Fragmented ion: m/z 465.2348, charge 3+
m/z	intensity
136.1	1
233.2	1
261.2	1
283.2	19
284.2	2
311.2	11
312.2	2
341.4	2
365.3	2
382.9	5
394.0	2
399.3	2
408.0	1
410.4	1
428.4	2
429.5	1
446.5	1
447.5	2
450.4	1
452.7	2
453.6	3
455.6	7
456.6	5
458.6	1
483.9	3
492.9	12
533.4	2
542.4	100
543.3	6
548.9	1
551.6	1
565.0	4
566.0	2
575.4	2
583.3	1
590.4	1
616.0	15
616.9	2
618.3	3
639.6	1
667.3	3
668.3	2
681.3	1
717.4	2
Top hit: YFVENASLASHR (confident, 99%)
Mods: none | Formula: C62H92N18O19 | Calculated monoisotopic mass: 1392.6786 Da | Precursor error: +2.8 ppm | Share of listed intensity explained: 68% | Backbone bonds with an ion: 5 of 11
Peak assignments: 283.2 [a2], 311.2 [b2], 399.3 [y3], 428.4 [y8++], 483.9 [y9-H2O++], 492.9 [y9++], 542.4 [y10++], 616.0 [y11++]

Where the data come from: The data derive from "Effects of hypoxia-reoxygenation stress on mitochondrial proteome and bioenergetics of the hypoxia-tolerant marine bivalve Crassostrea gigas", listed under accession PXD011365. Taxonomy: Magallana gigas. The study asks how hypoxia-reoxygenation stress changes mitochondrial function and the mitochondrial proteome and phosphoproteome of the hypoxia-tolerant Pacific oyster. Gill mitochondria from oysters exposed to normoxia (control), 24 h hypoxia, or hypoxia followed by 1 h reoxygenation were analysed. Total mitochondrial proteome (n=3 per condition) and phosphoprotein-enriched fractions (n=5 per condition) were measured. Experimental condition: material: gill mitochondria; extract: phosphoprotein-enriched mitochondrial proteins. Protein cleavage by trypsin. MS2 resolution: low (0.5 m/z tolerance).